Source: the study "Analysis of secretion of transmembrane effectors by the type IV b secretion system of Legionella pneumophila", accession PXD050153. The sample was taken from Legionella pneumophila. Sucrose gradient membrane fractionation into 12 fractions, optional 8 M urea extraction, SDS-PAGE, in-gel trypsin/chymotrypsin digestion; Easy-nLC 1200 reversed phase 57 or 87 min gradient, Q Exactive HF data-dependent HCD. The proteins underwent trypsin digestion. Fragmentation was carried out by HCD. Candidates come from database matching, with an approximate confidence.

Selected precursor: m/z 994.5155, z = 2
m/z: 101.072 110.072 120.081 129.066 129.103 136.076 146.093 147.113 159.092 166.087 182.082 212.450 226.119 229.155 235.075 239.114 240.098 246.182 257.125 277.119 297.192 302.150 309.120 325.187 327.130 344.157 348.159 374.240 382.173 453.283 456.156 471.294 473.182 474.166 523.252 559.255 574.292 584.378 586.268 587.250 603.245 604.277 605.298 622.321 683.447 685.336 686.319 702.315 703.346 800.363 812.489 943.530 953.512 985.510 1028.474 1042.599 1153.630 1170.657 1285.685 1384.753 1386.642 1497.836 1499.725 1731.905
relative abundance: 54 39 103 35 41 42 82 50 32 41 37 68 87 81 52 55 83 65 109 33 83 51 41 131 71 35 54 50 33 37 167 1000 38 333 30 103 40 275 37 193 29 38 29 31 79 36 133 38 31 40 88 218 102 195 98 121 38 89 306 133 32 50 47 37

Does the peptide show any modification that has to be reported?
Yes, the following: oxidation on M4.

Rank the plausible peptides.
QQSM[+15.9949]LVDQVMEVLPGAVK
Probability: 99%
Competing matches: none

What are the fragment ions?
ion	m/z
y5	471.294
b4-NH3	474.166
y12	1285.685
y6	584.378
y9	943.530
precursor-H2O++	985.510
b5-NH3	587.250
b6-NH3	686.319
y13	1384.753
int PGAV	325.187
y10	1042.599
b2	257.125
b9-NH3	1028.474
y11	1170.657
y8	812.489
int PGA	226.119
b2-NH3	240.098
y2-NH3	229.155
y7	683.447
b3-NH3	327.130
y2	246.182
b2-H2O	239.114
a1	101.072
int SM[+15.9949]L	348.159
int SM[+15.9949]	235.075
y4	374.240
y14	1497.836
y1	147.113
b13-H2O	1499.725
y1-H2O	129.103
b7-H2O	800.363
b4-H2O	473.182
y11-NH3	1153.630
b5	604.277
b5-H2O	586.268
y16	1731.905
b6-H2O	685.336
b3	344.157
int GA	129.066
b12-H2O	1386.642
b6	703.346

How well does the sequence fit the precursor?
Compared with the calculated m/z (994.5132), the error amounts to +2.3 ppm.

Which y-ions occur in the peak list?
y1, y2, y4, y5, y6, y7, y8, y9, y10, y11, y12, y13, y14 and y16.

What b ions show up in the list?
b2, b3, b5 and b6.